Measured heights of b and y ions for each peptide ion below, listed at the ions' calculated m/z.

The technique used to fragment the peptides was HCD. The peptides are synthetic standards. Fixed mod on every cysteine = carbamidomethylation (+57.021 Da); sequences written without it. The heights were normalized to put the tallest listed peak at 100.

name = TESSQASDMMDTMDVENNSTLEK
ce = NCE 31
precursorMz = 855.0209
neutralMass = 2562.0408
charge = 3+
934.448 : 100 <y8>;
805.405 : 83 <y7>;
231.098 : 73 <b2>;
147.113 : 68 <y1>;
1148.543 : 62 <y10>;
276.155 : 46 <y2>;
1033.516 : 34 <y9>;
577.319 : 30 <y5>;
937.357 : 30 <b9>;
806.316 : 29 <b8>;
318.130 : 27 <b3>;
389.239 : 26 <y3>;
490.287 : 21 <y4>;
604.257 : 18 <b6>;
1279.583 : 14 <y11>;
1757.739 : 11 <y15>;
980.403 : 11 <y17^2>;
533.220 : 9 <b5>;
346.185 : 6 <y6^2>;
1068.397 : 5 <b10>;
1530.539 : 5 <b14>;
1183.424 : 4 <b11>;
1284.472 : 3 <b12>;
1380.631 : 3 <y12>;
1495.658 : 2 <y13>;
517.262 : 2 <y9^2>;
1626.699 : 1 <y14>
$$$$

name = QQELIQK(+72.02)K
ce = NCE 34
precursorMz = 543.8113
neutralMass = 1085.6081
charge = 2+
347.229 : 100 <y2>;
588.372 : 94 <y4>;
475.287 : 63 <y3>;
830.498 : 57 <y6>;
701.456 : 43 <y5>;
147.113 : 31 <y1>;
257.124 : 12 <b2>;
386.167 : 6 <b3>;
958.557 : 5 <y7>;
499.251 : 4 <b4>;
940.510 : 4 <b7>;
294.689 : 3 <y4^2>;
612.335 : 1 <b5>;
351.231 : 1 <y5^2>
$$$$

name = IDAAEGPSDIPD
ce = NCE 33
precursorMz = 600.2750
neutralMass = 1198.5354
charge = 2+
231.098 : 100 <y2>;
856.368 : 7 <b9>;
300.155 : 6 <b3>;
229.118 : 5 <b2>;
500.235 : 4 <b5>;
371.193 : 3 <b4>;
557.257 : 3 <b6>;
969.452 : 1 <b10>;
344.182 : 1 <y3>;
741.341 : 1 <b8>;
643.293 : 1 <y6>;
700.315 : 1 <y7>;
654.309 : 1 <b7>
$$$$

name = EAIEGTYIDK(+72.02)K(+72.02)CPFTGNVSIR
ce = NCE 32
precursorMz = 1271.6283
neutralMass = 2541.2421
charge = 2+
990.537 : 100 <y9>;
375.235 : 43 <y3>;
645.368 : 40 <y6>;
746.416 : 25 <y7>;
175.119 : 23 <y1>;
201.087 : 21 <b2>;
764.346 : 15 <b7>;
601.283 : 12 <b6>;
474.303 : 10 <y4>;
288.203 : 10 <y2>;
588.346 : 9 <y5>;
314.171 : 8 <b3>;
877.430 : 8 <b8>;
893.484 : 8 <y8>;
992.457 : 7 <b9>;
443.214 : 6 <b4>;
500.235 : 4 <b5>;
1115.046 : 3 <y18^2>;
1392.689 : 3 <b11>;
1192.573 : 2 <b10>;
1150.567 : 1 <y10>;
1050.525 : 1 <y17^2>;
1552.720 : 1 <b12>;
675.845 : 1 <y11^2>;
1128.031 : 1 <b19^2>
$$$$

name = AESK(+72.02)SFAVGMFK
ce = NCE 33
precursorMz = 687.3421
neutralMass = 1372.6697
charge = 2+
886.449 : 100 <y8>;
482.243 : 63 <y4>;
201.087 : 38 <b2>;
799.417 : 36 <y7>;
1173.597 : 36 <y10>;
294.181 : 33 <y2>;
581.312 : 31 <y5>;
652.349 : 29 <y6>;
147.113 : 16 <y1>;
1086.565 : 16 <y9>;
425.222 : 11 <y3>;
575.267 : 6 <b5>;
288.119 : 6 <b3>;
543.786 : 4 <y9^2>;
722.336 : 1 <b6>;
488.235 : 1 <b4>;
400.212 : 1 <y7^2>
$$$$

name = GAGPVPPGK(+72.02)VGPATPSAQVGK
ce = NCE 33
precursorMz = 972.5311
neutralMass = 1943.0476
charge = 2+
781.930 : 100 <y16^2>;
1562.854 : 42 <y16>;
686.383 : 29 <y7>;
1012.542 : 25 <y11>;
204.134 : 19 <y2>;
283.140 : 15 <b4>;
1465.801 : 15 <y15>;
955.521 : 15 <y10>;
382.208 : 14 <b5>;
303.203 : 14 <y3>;
1111.611 : 14 <y12>;
1368.748 : 9 <y14>;
787.431 : 6 <y8>;
833.452 : 6 <b9>;
932.520 : 6 <b10>;
147.113 : 5 <y1>;
733.404 : 5 <y15^2>;
431.261 : 5 <y4>;
479.261 : 4 <b6>;
1258.679 : 3 <b14>;
1311.727 : 3 <y13>;
502.298 : 2 <y5>;
589.330 : 2 <y6>;
989.541 : 1 <b11>;
633.336 : 1 <b8>;
1157.631 : 1 <b13>;
129.066 : 1 <b2>;
186.087 : 1 <b3>;
576.314 : 1 <b7>
$$$$

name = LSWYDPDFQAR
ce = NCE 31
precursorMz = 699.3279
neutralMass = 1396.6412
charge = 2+
733.363 : 100 <y6>;
848.390 : 35 <y7>;
1011.453 : 30 <y8>;
521.283 : 27 <y4>;
201.123 : 11 <b2>;
175.119 : 7 <y1>;
1197.532 : 7 <y9>;
387.203 : 6 <b3>;
1284.564 : 3 <y10>;
367.185 : 3 <y6^2>;
636.310 : 2 <y5>;
374.215 : 2 <y3>;
599.270 : 1 <y9^2>;
665.293 : 1 <b5>
$$$$

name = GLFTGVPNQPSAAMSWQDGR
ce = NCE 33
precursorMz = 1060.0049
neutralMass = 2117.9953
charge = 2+
232.140 : 100 <y2>;
475.226 : 64 <y4>;
175.119 : 13 <y1>;
1644.784 : 12 <b16>;
1887.869 : 9 <b18>;
347.167 : 4 <y3>;
171.113 : 2 <b2>
$$$$

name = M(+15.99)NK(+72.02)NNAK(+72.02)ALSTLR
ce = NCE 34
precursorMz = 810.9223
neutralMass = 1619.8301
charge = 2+
1159.643 : 100 <y10>;
660.404 : 69 <y6>;
860.520 : 55 <y7>;
476.283 : 54 <y4>;
931.557 : 46 <y8>;
1045.600 : 45 <y9>;
175.119 : 39 <y1>;
462.202 : 38 <b3>;
589.367 : 33 <y5>;
1359.759 : 22 <y11>;
262.086 : 13 <b2>;
288.203 : 11 <y2>;
389.251 : 10 <y3>;
1032.478 : 10 <b8>;
761.325 : 9 <b6>;
1473.802 : 6 <y12>
$$$$

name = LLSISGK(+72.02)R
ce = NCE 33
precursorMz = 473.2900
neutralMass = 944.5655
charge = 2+
719.405 : 100 <y6>;
519.289 : 35 <y4>;
227.175 : 19 <b2>;
175.119 : 16 <y1>;
632.373 : 14 <y5>;
832.489 : 11 <y7>;
432.257 : 8 <y3>;
314.207 : 5 <b3>;
375.235 : 1 <y2>
$$$$

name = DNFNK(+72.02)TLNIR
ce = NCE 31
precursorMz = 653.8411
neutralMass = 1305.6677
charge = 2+
230.077 : 100 <b2>;
616.378 : 90 <y5>;
930.537 : 65 <y7>;
816.494 : 54 <y6>;
402.246 : 42 <y3>;
175.119 : 38 <y1>;
515.330 : 36 <y4>;
288.203 : 21 <y2>;
1077.605 : 20 <y8>;
377.146 : 12 <b3>;
566.785 : 8 <b9^2>;
691.305 : 8 <b5>;
539.306 : 7 <y8^2>;
408.751 : 7 <y6^2>;
792.352 : 4 <b6>;
465.772 : 4 <y7^2>;
491.188 : 4 <b4>;
453.222 : 2 <b7^2>;
596.328 : 1 <y9^2>;
1132.563 : 1 <b9>
$$$$